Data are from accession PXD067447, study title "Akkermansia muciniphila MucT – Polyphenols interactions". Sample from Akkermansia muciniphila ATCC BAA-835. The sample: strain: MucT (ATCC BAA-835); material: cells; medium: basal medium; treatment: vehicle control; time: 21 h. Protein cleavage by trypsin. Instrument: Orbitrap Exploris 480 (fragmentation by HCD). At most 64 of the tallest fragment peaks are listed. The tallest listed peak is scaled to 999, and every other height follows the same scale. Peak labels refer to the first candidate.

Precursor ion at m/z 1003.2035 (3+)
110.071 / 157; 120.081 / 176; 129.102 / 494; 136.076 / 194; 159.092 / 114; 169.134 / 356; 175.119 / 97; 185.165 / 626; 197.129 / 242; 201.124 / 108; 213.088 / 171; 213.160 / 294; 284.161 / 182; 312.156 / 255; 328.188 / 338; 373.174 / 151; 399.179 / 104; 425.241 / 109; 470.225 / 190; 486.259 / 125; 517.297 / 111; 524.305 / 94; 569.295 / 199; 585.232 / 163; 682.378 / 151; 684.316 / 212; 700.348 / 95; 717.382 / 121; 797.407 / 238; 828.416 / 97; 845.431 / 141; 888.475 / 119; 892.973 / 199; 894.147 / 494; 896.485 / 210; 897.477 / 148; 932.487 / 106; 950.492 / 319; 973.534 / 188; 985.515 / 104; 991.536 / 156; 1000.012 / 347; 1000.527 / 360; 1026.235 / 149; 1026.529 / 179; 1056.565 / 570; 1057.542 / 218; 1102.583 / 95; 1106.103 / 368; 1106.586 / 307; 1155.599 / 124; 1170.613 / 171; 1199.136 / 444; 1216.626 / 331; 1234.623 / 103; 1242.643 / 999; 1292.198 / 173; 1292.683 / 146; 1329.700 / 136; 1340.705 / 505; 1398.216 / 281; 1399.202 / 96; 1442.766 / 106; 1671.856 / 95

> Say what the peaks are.
y(1)-18 129.10
PV-28 internal 169.13
a(2) 185.17
PV internal 197.13
DP internal 213.09
b(2) 213.16
PVS internal 284.16
VDP internal 312.16
b(3) 328.19
VSGE internal 373.17
b(4) 425.24
PVSGE internal 470.23
y(4) 517.30
b(5) 524.31
PVSGEV internal 569.30
y(6)-17 700.35
y(6) 717.38
b(8) 797.41
y(7)-17 828.42
y(7) 845.43
y(15)^2 892.97
y(24)^3 894.15
b(9) 896.49
y(25)^3 932.49
y(16)^2 950.49
y(8) 973.53
b(10)-18 991.54
y(17)^2 1000.01
y(18)^2 1056.57
y(9) 1102.58
y(19)^2 1106.10
y(20)^2 1170.61
y(21)^2 1199.14
y(10) 1216.63
y(22)^2 1242.64
y(23)^2 1292.20
y(11) 1329.70
y(24)^2 1340.71
y(25)^2 1398.22
y(12) 1442.77
y(14) 1671.86

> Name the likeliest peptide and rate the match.
1) IVDPVSGEVIVDINDLINEKQAEQLEK - 0.99